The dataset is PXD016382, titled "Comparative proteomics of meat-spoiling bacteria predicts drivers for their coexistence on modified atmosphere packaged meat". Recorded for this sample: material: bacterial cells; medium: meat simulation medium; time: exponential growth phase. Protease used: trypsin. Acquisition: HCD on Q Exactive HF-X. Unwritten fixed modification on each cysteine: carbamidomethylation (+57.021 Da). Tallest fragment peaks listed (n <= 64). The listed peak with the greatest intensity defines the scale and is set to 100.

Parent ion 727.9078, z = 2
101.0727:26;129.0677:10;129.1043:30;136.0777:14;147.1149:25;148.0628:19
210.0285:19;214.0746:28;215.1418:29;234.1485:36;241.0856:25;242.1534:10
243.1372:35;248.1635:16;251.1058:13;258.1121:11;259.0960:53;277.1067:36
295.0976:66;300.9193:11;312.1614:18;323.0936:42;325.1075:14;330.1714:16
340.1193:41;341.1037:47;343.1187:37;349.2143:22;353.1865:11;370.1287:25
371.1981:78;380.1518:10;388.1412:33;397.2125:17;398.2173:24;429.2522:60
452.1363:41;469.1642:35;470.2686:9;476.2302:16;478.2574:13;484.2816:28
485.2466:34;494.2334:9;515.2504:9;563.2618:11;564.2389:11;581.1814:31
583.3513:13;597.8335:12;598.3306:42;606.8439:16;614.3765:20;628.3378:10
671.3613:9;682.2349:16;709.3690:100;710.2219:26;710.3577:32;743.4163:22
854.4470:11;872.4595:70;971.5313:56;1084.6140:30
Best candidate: LEQLVEEGKPNAK
Reliability: very strong, 99%
PTMs: none
Chemical formula: C63H107N17O22
Calculated monoisotopic mass: 1453.7777 Da
Share of listed intensity explained: 36%
Bond coverage: 9 of 12
Protein's organism: Brochothrix thermosphacta
Labelled peaks: 147.1149 [y1], 429.2522 [y4], 614.3765 [y6], 743.4163 [y7], 872.4595 [y8], 971.5313 [y9], 1084.6140 [y10], 606.8439 [y11(2+)], 671.3613 [y12(2+)], 243.1372 [b2], 371.1981 [b3], 484.2816 [b4], 583.3513 [b5], 129.1043 [y1-H2O], 854.4470 [y8-H2O], 597.8335 [y11-H2O(2+)], 598.3306 [y11-NH3(2+)], 353.1865 [b3-H2O], 215.1418 [a2], 470.2686 [int. EQLV], 101.0727 [Q immonium]